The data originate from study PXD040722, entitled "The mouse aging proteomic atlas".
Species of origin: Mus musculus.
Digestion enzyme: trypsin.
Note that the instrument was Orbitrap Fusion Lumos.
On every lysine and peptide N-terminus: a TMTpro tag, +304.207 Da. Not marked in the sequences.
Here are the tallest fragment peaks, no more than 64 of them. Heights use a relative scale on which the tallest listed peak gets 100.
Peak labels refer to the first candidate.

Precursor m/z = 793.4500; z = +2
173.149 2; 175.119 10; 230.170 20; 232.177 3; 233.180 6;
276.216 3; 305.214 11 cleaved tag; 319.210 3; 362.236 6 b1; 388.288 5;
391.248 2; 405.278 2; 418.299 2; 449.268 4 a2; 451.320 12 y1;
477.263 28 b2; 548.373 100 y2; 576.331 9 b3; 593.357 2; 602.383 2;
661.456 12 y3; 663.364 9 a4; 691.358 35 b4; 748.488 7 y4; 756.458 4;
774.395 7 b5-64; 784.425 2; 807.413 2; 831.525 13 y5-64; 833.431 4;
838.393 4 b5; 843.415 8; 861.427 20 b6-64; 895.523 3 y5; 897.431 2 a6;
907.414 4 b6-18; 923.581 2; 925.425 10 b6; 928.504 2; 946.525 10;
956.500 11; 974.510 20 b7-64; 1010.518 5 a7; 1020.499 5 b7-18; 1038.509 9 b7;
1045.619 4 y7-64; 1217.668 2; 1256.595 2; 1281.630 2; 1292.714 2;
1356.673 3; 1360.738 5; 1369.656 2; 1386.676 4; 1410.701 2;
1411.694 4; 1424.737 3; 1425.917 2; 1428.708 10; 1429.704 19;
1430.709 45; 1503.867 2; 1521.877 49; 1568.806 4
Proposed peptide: GDVDM(ox)SLPK, probability 0.90
Mods: oxidation on M5
Chemical formula: C56[13C]14H118N12[15N]4O22S
Theoretical neutral mass: 1584.8678 Da
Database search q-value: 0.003
Organism: Mus musculus
Neutral mass: 1584.885 Da
Stretches of unproven order: none